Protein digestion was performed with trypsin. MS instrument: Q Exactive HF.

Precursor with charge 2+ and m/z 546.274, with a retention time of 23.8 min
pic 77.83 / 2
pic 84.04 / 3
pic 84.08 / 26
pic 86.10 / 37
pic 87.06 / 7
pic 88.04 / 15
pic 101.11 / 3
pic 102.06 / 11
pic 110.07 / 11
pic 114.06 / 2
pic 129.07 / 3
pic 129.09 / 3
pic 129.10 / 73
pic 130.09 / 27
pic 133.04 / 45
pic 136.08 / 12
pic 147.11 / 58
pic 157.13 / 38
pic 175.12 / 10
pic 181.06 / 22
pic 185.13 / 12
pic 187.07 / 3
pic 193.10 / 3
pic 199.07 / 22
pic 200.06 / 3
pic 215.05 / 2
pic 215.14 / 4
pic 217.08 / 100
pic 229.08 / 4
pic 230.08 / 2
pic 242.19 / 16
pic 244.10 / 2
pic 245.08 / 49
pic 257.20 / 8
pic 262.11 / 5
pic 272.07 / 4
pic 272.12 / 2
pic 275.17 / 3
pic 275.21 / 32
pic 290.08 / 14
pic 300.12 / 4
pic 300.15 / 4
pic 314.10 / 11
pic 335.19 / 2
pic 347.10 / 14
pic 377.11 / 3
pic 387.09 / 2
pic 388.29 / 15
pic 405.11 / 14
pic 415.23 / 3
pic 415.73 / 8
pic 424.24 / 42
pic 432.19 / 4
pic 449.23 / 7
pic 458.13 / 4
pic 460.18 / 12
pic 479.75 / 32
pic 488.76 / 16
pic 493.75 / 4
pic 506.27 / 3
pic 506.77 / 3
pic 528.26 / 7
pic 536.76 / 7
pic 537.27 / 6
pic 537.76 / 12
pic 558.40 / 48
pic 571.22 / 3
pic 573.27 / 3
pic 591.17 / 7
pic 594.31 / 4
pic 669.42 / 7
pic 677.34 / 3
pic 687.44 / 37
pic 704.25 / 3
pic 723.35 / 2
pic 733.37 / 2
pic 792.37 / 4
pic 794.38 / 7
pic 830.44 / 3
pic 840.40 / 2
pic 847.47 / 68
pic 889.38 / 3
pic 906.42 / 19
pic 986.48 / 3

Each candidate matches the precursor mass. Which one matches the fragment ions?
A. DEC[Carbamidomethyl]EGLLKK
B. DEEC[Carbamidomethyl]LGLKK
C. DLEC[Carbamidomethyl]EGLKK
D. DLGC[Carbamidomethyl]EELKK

Pick A, DEC[Carbamidomethyl]EGLLKK.

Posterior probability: 99%
Ion assignments: a2 at 217.08; y1-18 at 129.10; y7 at 847.47; y1 at 147.11; b2 at 245.08; y5 at 558.40; imm(C(cam)) at 133.04; y7(2+) at 424.24; y6 at 687.44; imm(L/I) at 86.10; y2 at 275.21; y8-18(2+) at 479.75; y1-17 at 130.09; imm(K-17) at 84.08; internal LK at 242.19; y8(2+) at 488.76; y3 at 388.29; a1 at 88.04; internal C[Carbamidomethyl]EG at 347.10; b3 at 405.11; internal EC[Carbamidomethyl] at 290.08; precursor-17(2+) at 537.76; imm(E) at 102.06; y2-18 at 257.20; y7-17(2+) at 415.73; b5 at 591.17; precursor-18(2+) at 537.27; internal EC[Carbamidomethyl]-18 at 272.07; internal EGL at 300.15; internal EG at 187.07; imm(E-18) at 84.04; imm(K) at 101.11; y7-17 at 830.44; y7-18(2+) at 415.23; a3 at 377.11; b6 at 704.25